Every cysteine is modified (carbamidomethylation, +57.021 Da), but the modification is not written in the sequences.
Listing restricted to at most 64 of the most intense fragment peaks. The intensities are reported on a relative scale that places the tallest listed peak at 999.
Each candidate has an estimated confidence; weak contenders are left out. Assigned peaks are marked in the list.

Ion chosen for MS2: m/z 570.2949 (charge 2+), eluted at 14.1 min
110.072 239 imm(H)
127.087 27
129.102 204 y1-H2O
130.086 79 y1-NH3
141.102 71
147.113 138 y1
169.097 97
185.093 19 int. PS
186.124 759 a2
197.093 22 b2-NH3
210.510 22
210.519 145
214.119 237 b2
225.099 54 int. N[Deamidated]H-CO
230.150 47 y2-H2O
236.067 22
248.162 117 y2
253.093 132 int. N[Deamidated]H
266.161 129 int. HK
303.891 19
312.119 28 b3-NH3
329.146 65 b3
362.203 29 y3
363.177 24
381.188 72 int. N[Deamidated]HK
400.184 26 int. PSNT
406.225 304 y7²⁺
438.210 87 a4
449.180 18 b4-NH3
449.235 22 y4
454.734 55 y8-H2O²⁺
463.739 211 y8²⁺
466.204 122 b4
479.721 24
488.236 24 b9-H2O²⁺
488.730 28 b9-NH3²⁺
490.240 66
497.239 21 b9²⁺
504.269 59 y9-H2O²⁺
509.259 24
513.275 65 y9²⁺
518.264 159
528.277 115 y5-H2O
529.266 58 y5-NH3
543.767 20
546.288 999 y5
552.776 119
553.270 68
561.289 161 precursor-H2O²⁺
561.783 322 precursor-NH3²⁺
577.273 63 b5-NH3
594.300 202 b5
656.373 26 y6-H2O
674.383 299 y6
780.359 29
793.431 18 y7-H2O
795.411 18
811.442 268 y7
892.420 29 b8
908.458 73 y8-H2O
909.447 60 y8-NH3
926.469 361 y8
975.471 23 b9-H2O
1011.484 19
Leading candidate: NVN[Deamidated]HKPSNTK (prob. 99%)
Modifications: deamidation on N3; Calculated mass: 1138.5731 Da; Error: +1.9 ppm; Explained intensity: 87%; Bonds covered: 9 of 9; Measured neutral mass: 1138.575 Da

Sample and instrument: Species of origin: Homo sapiens. Experimental condition: material: stimulated saliva; extract: LysC and trypsin digest; method: nano-LC C18 reversed phase, Q Exactive HF, top12 DDA HCD. Fragmentation was done with HCD.